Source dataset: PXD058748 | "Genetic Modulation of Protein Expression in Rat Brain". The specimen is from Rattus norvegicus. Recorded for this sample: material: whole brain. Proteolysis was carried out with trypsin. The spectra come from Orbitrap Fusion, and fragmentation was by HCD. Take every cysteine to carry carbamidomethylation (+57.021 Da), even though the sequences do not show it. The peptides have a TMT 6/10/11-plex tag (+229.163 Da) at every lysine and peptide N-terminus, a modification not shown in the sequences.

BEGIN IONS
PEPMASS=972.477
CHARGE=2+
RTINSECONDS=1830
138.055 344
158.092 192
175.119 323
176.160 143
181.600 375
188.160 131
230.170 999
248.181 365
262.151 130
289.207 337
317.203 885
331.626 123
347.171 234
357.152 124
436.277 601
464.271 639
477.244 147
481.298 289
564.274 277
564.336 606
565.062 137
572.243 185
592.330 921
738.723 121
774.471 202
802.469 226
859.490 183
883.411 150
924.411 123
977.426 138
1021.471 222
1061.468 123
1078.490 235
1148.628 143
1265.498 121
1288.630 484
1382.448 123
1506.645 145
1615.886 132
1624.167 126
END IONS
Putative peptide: SFQPLGPGYGM(ox)SQSSR (secure)
Mods: oxidation on M11 | Elemental formula: C81[13C]4H131N22[15N]O27S | Calculated monoisotopic mass: 1942.9410 Da | Matched intensity: 66% | Bonds covered: 9 of 15 | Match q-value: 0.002 | Stretches of unproven order: P4-L5, P7-M11, Q13-S14
Peaks accounted for: intact tag at 230.170; b3 at 592.330; b1 at 317.203; b2 at 464.271; a3 at 564.336; a2 at 436.277; y13-CH4SO at 1288.630; a1 at 289.207; y1 at 175.119; y5 at 564.274; y11-CH4SO at 1078.490; b5 at 802.469; y10-CH4SO at 1021.471; a5 at 774.471; y1-NH3 at 158.092; b6 at 859.490; y4 at 477.244; y2 at 262.151